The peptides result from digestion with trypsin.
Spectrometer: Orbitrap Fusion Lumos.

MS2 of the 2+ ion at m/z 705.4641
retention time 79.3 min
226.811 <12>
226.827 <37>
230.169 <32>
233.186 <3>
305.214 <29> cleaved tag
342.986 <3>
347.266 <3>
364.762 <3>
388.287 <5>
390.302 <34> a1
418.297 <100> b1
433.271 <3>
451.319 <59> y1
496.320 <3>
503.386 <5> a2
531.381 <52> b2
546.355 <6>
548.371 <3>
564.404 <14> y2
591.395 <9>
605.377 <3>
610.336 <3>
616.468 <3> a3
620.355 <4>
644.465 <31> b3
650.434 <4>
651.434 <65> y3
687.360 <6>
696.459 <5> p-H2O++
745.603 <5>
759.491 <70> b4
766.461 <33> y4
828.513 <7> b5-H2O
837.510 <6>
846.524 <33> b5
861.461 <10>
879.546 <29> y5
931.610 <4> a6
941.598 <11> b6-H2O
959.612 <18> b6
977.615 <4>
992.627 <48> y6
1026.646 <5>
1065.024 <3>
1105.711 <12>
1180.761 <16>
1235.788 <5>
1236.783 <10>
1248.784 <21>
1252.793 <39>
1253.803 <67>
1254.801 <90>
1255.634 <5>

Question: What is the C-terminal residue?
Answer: Lysine, K.

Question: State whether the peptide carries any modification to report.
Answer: Yes, it has a TMTpro tag on the N-terminus and a TMTpro tag on K7.

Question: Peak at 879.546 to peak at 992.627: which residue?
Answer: Delta = 113.081; match: leucine or isoleucine (L/I) (residue mass 113.084).

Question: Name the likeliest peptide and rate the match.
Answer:
* (tmtpro)-IILDSIK(tmtpro) | 99%

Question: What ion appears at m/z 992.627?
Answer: It is y6 at m/z 992.627: the last 6 residues (ILDSIK), charge 1+.